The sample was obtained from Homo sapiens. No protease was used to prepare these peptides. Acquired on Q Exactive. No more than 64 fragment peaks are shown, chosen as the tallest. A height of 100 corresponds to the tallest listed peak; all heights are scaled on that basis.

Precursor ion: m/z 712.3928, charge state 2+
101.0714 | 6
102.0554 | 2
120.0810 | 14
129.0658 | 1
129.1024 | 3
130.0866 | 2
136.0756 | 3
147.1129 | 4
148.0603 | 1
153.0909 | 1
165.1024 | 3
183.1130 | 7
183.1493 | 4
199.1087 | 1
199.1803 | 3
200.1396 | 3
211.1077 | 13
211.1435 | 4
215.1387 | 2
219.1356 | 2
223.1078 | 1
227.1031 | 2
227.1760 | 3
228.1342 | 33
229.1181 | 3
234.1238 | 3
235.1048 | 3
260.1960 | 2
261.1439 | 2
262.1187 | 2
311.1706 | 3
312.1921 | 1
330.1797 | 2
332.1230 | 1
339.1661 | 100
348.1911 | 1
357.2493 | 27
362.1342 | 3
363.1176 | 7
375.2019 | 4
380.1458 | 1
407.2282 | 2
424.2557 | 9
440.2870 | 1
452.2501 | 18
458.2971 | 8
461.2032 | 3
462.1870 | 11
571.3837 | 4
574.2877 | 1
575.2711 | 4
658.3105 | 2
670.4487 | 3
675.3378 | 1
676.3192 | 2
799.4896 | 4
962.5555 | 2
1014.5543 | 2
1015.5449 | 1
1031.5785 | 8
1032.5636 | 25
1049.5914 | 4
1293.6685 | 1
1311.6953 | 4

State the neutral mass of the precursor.
The value is 1422.771 Da, the product of (m/z − 1.00728) and 2.

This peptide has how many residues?
12 amino acid residues.

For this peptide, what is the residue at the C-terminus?
Lysine, symbol K.

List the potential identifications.
1) INFSYEVLTPLK, 99%

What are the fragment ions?
228.1342 = b2 | 357.2493 = y3 | 1032.5636 = y9-NH3 | 120.0810 = imm(F) | 211.1077 = b2-NH3 | 458.2971 = y4 | 1031.5785 = y9-H2O | 147.1129 = y1 | 375.2019 = b3 | 1049.5914 = y9 | 211.1435 = int. PL | 571.3837 = y5 | 799.4896 = y7 | 183.1493 = int. PL-CO | 136.0756 = imm(Y) | 129.1024 = y1-H2O | 229.1181 = int. EV | 200.1396 = a2 | 670.4487 = y6 | 234.1238 = int. NF-CO | 362.1342 = int. SYE-H2O | 102.0554 = imm(E) | 262.1187 = int. NF | 260.1960 = y2 | 962.5555 = y8 | 215.1387 = int. LT | 130.0866 = y1-NH3 | 1293.6685 = y11-NH3 | 440.2870 = y4-H2O | 380.1458 = int. SYE | 312.1921 = int. LTP | 199.1087 = int. TP

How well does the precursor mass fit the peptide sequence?
Taking 712.3952 as the calculated m/z, the error equals -3.4 ppm.